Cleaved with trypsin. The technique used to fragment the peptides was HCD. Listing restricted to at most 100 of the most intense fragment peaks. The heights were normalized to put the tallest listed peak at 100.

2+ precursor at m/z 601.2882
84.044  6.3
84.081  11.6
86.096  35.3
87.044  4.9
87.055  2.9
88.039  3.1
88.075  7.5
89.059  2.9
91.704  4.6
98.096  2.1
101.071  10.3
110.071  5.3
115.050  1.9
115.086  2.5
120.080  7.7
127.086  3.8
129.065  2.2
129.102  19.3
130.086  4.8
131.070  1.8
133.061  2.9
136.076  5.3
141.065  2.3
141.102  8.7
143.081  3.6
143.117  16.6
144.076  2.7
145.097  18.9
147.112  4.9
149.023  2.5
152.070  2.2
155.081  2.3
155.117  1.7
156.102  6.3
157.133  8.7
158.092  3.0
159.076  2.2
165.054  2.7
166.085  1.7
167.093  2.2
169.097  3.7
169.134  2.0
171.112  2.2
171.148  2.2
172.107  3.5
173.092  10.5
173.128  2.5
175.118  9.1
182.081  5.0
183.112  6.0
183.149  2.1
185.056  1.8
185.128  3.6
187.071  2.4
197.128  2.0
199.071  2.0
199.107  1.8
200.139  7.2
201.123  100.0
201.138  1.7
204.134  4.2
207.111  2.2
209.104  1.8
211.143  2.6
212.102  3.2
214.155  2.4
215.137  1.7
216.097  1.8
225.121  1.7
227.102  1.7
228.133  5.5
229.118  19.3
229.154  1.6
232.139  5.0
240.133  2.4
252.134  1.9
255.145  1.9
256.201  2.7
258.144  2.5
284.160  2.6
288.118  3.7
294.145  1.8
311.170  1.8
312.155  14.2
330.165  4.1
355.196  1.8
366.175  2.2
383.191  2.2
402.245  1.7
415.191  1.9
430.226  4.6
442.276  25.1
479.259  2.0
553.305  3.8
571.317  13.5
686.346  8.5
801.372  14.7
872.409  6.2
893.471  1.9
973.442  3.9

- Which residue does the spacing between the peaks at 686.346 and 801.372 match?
  A difference of 115.026 is observed; it matches aspartate (D), residue mass 115.027.

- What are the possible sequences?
  DITADDEPLGR
Reliability: confident, 99%
Runners-up: none

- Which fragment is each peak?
  m/z 175.118: y_1
m/z 232.139: y_2
m/z 442.276: y_4
m/z 571.317: y_5
m/z 686.346: y_6
m/z 801.372: y_7
m/z 872.409: y_8
m/z 229.118: b_2
m/z 330.165: b_3
m/z 158.092: y_1-17
m/z 553.305: y_5-18
m/z 312.155: b_3-18
m/z 383.191: b_4-18
m/z 88.039: a_1
m/z 201.123: a_2
m/z 143.117: int(LG-28)
m/z 145.097: int(TA-28)
m/z 155.081: int(TA-18)
m/z 159.076: int(AD-28)
m/z 171.112: int(LG)
m/z 173.092: int(TA)
m/z 183.149: int(PL-28)
m/z 187.071: int(AD)
m/z 197.128: int(IT-18)
m/z 199.107: int(EP-28)
m/z 211.143: int(PL)
m/z 215.137: int(IT)
m/z 227.102: int(EP)
m/z 288.118: int(TAD)
m/z 84.044: imm. E-18
m/z 86.096: imm. L/I

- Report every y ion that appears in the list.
  y1, y2, y4, y5, y6, y7 and y8.

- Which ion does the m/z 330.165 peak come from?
  m/z 330.165 = b_3; the first 3 residues (DIT), charge 1+.